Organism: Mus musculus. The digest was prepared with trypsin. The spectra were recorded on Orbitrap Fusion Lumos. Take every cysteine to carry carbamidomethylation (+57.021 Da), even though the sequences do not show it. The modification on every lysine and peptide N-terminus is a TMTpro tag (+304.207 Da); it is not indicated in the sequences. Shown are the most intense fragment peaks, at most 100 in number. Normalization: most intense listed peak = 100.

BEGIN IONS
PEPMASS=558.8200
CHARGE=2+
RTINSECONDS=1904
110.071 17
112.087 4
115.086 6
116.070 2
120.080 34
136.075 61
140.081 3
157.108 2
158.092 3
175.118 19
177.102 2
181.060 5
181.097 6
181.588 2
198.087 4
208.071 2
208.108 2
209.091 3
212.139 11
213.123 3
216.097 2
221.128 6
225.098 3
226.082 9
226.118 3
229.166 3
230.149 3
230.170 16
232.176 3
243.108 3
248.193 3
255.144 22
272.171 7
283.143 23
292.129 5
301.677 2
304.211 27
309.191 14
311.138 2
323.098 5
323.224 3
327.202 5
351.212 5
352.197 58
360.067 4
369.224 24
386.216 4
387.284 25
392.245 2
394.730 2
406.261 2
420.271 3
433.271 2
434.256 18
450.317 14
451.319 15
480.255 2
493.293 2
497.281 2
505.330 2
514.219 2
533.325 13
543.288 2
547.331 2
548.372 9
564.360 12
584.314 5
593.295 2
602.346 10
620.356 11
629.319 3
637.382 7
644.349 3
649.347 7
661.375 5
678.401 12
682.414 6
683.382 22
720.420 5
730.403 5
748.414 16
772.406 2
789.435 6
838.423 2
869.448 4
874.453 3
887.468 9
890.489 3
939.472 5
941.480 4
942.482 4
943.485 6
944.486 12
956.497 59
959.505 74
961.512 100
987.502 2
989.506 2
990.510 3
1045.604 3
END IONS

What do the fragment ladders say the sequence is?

The precursor at m/z 558.8200 with charge 2+ has a neutral mass of 1115.625 Da.

With water plus a proton (19.018) as the starting point, the y ladder from the C-terminus reads:
y1 175.118: +156.100 = R
y2 272.171: +97.053 = P
y3 369.224: +97.053 = P
y4 497.281: +128.057 = Q
y5 584.314: +87.033 = S
y6 683.382: +99.068 = V
Delta mass, final y ion to intact peptide (MH+): 433.25 = E with the terminal +304.21

Take a proton (1.007) as the start and read the b series from the N-terminus:
b1 434.256: +433.249 = E with the terminal +304.21
b2 533.325: +99.069 = V
b3 620.356: +87.031 = S
b4 748.414: +128.058 = Q
Between the last b ion and the whole peptide (MH+ - H2O): 350.21 = an open gap

The peptide comes out as EVSQPPR, calculated mass 1115.626 Da.

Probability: 0.99
Fragment matches: {"y3-NH3": 352.197, "y3": 369.224, "y2-NH3": 255.144, "y6": 683.382, "y1": 175.118, "b1": 434.256, "b4": 748.414, "b2": 533.325, "b3": 620.356, "b3-H2O": 602.346, "y2": 272.171, "b4-H2O": 730.403, "a4": 720.420, "y5": 584.314, "y3-H2O": 351.212, "Imm-R-NH3": 112.087, "y1-NH3": 158.092, "a1": 406.261, "y4": 497.281, "y4-NH3": 480.255, "y1-H2O": 157.108, "a2": 505.330}